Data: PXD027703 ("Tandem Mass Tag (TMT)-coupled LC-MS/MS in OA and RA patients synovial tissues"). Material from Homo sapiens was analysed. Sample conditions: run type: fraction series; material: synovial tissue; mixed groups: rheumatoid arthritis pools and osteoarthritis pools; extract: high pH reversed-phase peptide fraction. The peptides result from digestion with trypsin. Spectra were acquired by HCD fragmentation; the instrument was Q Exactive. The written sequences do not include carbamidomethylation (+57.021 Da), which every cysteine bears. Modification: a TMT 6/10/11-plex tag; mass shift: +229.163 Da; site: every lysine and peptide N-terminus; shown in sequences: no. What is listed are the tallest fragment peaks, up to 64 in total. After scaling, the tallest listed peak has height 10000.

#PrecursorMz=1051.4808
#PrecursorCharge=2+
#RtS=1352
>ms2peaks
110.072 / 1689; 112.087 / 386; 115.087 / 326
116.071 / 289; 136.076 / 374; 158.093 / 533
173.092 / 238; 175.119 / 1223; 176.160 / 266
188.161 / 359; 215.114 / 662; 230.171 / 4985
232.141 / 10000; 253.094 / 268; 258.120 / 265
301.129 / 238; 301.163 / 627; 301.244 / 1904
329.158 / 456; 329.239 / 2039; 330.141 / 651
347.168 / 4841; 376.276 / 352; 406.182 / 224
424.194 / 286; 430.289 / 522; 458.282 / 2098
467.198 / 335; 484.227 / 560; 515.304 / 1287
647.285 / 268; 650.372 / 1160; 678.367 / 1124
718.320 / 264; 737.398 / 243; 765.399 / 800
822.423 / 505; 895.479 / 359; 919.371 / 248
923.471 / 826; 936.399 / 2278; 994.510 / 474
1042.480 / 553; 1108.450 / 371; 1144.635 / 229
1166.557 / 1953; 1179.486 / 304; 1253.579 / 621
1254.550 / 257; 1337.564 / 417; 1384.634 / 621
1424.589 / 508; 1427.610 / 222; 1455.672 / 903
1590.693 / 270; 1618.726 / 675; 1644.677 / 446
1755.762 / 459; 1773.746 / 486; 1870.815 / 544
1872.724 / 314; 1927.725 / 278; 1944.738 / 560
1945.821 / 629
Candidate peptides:
  VEGYSGTAGDSMAYHN(deam)GR [high, 99%]
PTMs: deamidation on N16 | Formula: C85[13C]4H133N24[15N]O32S | Calculated monoisotopic mass: 2100.9374 Da | Error: +4.6 ppm | Protein's organism: Homo sapiens
Ion assignments:
175.119,y1+
232.141,y2+
347.168,y3+
484.227,y4+
647.285,y5+
718.320,y6+
936.399,y8+
1108.450,y10+
1179.486,y11+
1337.564,y13+
1424.589,y14+
1644.677,y16+
329.239,b1+
458.282,b2+
515.304,b3+
678.367,b4+
765.399,b5+
822.423,b6+
923.471,b7+
994.510,b8+
1166.557,b10+
1253.579,b11+
1384.634,b12+
1455.672,b13+
1618.726,b14+
1870.815,b16+
158.093,y1-NH3+
215.114,y2-NH3+
329.158,y3-H2O+
330.141,y3-NH3+
467.198,y4-NH3+
919.371,y8-NH3+
301.244,a1+
430.289,a2+
650.372,a4+
895.479,a7+
1042.480,parent-H2O++
173.092,internal-TA
253.094,internal-HN(deam)
301.129,internal-YH
110.072,immonium H
112.087,immonium R-NH3
136.076,immonium Y
230.171,cleaved tag